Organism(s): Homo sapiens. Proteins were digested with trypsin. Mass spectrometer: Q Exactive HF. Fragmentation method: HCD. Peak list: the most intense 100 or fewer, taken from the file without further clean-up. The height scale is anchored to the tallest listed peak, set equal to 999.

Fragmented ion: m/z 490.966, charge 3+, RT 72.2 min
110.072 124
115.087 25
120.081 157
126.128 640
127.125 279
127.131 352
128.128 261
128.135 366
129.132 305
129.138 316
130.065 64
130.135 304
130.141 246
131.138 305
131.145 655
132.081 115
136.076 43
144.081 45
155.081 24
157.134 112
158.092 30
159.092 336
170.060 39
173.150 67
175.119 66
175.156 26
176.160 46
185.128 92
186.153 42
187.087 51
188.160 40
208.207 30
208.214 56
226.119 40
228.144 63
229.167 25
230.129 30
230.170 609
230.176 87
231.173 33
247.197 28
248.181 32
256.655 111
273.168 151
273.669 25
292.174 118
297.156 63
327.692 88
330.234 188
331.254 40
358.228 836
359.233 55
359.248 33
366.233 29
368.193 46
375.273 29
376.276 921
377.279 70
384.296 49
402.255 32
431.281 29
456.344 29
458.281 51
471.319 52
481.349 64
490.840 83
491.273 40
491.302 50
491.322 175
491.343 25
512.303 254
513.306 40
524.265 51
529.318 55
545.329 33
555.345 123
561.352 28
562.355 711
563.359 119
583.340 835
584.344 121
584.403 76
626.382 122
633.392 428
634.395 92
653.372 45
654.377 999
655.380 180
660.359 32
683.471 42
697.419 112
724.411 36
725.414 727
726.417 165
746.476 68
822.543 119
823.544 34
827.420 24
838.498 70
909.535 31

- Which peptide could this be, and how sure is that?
  [TMT6plex]-QPGAAALAWK[TMT6plex]
Probability correct: 99%
Runners-up: none

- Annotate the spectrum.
  126.13 = tag reporter; 127.13 = tag reporter; 127.13 = tag reporter; 128.13 = tag reporter; 128.14 = tag reporter; 129.13 = tag reporter; 129.14 = tag reporter; 130.14 = tag reporter; 130.14 = tag reporter; 131.14 = tag reporter; 131.15 = tag reporter; 155.08 = internal PG; 157.13 = internal AL-CO; 159.09 = imm. W; 185.13 = internal AL; 226.12 = internal PGA; 230.17 = whole tag; 231.17 = whole tag 13C; 273.17 = y2-NH3++; 273.67 = y2-NH3++ 13C; 297.16 = internal PGAA; 330.23 = a1; 358.23 = b1; 359.23 = b1 13C; 359.25 = y1-NH3; 368.19 = internal PGAAA; 376.28 = y1; 377.28 = y1 13C; 512.30 = b3; 513.31 = b3 13C; 545.33 = y2-NH3; 555.35 = a4; 562.36 = y2; 563.36 = y2 13C; 583.34 = b4; 584.34 = b4 13C; 626.38 = a5; 633.39 = y3; 634.40 = y3 13C; 654.38 = b5; 655.38 = b5 13C; 697.42 = a6; 725.41 = b6; 726.42 = b6 13C; 746.48 = y4; 838.50 = b7; 909.54 = b8